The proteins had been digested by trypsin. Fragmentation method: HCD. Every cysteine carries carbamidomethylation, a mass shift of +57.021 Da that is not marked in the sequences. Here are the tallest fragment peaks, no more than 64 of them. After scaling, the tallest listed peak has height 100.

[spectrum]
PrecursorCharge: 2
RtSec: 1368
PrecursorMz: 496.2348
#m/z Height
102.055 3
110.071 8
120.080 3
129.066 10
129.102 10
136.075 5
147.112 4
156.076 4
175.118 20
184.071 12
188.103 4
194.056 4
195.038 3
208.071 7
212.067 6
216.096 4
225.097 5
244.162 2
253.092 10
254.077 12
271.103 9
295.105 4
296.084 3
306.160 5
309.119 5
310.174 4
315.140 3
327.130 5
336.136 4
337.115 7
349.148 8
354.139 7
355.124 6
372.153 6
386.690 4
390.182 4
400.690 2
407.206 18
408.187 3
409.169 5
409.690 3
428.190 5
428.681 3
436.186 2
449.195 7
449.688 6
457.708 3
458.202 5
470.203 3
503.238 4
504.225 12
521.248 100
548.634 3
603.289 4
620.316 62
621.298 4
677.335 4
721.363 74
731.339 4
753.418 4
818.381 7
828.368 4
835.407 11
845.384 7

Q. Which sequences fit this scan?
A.
1. [Acetyl]-NNTVNTMR - confident

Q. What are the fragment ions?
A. 129.066: a1 | 175.118: y1 | 188.103: NT-CO internal | 216.096: NT internal | 253.092: b2-H2O | 254.077: b2-NH3 | 271.103: b2 | 306.160: y2 | 354.139: b3-H2O | 355.124: b3-NH3 | 372.153: b3 | 390.182: y3-NH3 | 407.206: y3 | 409.690: y7-NH3^2+ | 503.238: y4-H2O | 504.225: y4-NH3 | 521.248: y4 | 603.289: y5-NH3 | 620.316: y5 | 721.363: y6 | 818.381: y7-NH3 | 835.407: y7

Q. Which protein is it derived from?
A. Glycogen phosphorylase, brain form (PYGB, P11216), residues 236 to 243; it is shared, with other genes numbering 1.

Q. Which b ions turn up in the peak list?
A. b2 and b3.

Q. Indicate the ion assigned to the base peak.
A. The ion y4 accounts for m/z 521.248: the last 4 residues (NTMR), charge 1+.